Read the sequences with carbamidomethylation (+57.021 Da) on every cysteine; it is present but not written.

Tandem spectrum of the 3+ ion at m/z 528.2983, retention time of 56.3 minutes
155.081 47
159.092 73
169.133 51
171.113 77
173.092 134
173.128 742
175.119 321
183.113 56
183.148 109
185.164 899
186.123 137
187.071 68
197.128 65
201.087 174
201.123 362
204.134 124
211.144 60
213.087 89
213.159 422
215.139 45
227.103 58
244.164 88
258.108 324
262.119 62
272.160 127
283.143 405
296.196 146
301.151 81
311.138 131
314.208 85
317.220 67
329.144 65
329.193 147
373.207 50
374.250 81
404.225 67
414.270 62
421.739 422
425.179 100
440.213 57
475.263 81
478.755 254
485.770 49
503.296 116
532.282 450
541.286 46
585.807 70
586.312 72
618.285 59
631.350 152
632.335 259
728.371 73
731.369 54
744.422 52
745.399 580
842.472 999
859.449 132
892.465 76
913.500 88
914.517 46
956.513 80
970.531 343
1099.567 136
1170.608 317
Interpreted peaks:
171.11  VA internal
173.09  AE-CO internal
173.13  VT-CO internal
175.12  y1
183.11  VT-H2O internal
183.15  PL-CO internal
185.16  a2
187.07  EG internal
201.09  AE internal
201.12  VT internal
211.14  PL internal
213.16  b2
258.11  AEG internal
272.16  TVA internal
296.20  b3-H2O
314.21  b3
329.14  AEGA internal
374.25  y3
421.74  y7²⁺
485.77  y9²⁺
503.30  y4
541.29  y10-H2O²⁺
585.81  y11²⁺
586.31  y11²⁺ isotope
632.34  y5
842.47  y7
913.50  y8
970.53  y9
1099.57  y10
1170.61  y11
Potential peptides:
1. LVTVAEGAPLEEAKR (0.99)
Mods: none | Formula: C69H119N19O23 | Precursor error: +0.3 ppm | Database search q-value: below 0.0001 | Source protein: Inosine-5'-monophosphate dehydrogenase (guaB, Q1LND2) | Location: 157-171 | Taxon: Cupriavidus metallidurans | Measured neutral mass: 1581.873 Da | Order taken from the database: L1-V2, P9-L10, A13-K14

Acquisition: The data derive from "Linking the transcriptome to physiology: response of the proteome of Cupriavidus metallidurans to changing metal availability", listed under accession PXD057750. The biological source of the sample is Cupriavidus metallidurans CH34. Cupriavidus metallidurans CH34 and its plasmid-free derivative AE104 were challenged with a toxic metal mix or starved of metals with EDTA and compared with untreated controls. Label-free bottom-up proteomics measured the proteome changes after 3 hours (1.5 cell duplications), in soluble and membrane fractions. Recorded for this sample: medium: Tris-buffered mineral salt medium with sodium gluconate. Digested with trypsin. Tandem mass spectra were obtained on Orbitrap Exploris 480 by means of HCD fragmentation.